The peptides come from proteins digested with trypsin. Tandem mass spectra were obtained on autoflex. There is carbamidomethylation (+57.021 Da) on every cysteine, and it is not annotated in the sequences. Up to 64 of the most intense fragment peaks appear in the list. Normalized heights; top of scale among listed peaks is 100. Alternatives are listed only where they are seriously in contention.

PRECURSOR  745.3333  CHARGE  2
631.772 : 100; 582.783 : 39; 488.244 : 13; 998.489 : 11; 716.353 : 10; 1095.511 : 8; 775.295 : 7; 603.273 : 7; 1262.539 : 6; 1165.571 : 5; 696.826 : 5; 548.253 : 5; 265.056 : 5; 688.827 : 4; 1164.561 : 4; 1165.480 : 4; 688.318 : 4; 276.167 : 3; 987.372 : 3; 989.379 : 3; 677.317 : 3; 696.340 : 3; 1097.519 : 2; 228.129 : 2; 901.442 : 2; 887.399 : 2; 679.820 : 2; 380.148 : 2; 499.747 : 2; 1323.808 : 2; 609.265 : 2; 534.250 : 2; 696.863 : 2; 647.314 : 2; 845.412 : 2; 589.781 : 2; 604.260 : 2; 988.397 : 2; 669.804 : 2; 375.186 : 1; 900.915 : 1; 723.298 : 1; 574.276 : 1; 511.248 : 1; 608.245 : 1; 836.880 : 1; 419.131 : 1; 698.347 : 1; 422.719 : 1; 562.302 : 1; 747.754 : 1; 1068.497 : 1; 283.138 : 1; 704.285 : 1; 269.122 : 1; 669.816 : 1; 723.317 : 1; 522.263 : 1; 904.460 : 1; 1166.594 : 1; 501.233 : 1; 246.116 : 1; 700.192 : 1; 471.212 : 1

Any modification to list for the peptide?
Yes. Modification entry: phosphorylation on S4.

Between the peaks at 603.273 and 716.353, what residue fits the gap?
The residue matching the gap of 113.080 is leucine or isoleucine (L/I), residue mass 113.084.

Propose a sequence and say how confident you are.
1. NIPS(ph)PGQLDPDTR (confidence 0.99)

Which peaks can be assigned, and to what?
internal-PS(ph) = 265.056 | y2 = 276.167 | internal-PGQ = 283.138 | internal-PS(ph)PG = 419.131 | y4-NH3 = 471.212 | y4 = 488.244 | y9++ = 499.747 | internal-PGQLD = 511.248 | y10-H3PO4++ = 534.250 | y11-H3PO4++ = 582.783 | y5 = 603.273 | y11++ = 631.772 | y12++ = 688.318 | precursor-H3PO4++ = 696.340 | y6-H2O = 698.347 | y6 = 716.353 | b8 = 887.399 | y8 = 901.442 | b9-H3PO4 = 904.460 | y9 = 998.489 | y11-H3PO4 = 1164.561 | y10 = 1165.480 | y11-H3PO4 M+1 = 1165.571 | y11 = 1262.539

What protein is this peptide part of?
Chromodomain-helicase-DNA-binding protein 7 (CHD7, Q9P2D1), residues 2556 to 2568.

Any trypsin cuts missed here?
Missed sites: 0.